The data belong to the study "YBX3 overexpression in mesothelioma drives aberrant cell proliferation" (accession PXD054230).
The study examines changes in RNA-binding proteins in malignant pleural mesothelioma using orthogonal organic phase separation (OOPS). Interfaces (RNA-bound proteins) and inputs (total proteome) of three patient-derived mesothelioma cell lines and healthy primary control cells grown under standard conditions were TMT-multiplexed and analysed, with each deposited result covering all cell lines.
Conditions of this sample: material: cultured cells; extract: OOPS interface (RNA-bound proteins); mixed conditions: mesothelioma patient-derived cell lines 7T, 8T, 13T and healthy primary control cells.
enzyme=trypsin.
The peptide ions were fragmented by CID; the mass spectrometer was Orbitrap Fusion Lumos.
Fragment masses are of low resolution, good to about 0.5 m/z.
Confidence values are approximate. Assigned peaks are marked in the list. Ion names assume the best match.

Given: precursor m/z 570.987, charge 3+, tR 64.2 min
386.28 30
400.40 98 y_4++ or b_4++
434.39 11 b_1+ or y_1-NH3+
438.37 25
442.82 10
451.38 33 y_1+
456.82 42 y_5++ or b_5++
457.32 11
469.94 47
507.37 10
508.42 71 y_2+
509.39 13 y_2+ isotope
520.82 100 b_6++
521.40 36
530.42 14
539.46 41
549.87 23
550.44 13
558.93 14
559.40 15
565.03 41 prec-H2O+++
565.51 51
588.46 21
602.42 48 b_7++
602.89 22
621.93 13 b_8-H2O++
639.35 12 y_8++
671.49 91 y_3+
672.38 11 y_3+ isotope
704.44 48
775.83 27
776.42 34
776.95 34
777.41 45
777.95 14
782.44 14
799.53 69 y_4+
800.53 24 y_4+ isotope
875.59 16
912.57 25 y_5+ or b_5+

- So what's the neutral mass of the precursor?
  Subtract 1.00728 from the m/z and multiply the result by 3: 1709.939 Da.

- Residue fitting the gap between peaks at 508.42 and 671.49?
  Gap 163.07: tyrosine (Y), residue mass 163.06.

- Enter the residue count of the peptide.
  Its length is 9 residues.

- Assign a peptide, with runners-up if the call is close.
  [TMTpro]-EMPHLQYGK[TMTpro]
ID confidence: 99%
Lower-ranked matches: none found

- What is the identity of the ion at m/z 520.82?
  m/z 520.82 is due to b_6++, that is, the first 6 residues (EMPHLQ), charge 2+.

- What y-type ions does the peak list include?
  y1, y2, y3, y4 and y8.

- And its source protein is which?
  Collagen alpha-1(VIII) chain (COL8A1, P27658), residues 73 to 81.

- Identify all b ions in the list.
  b6 and b7.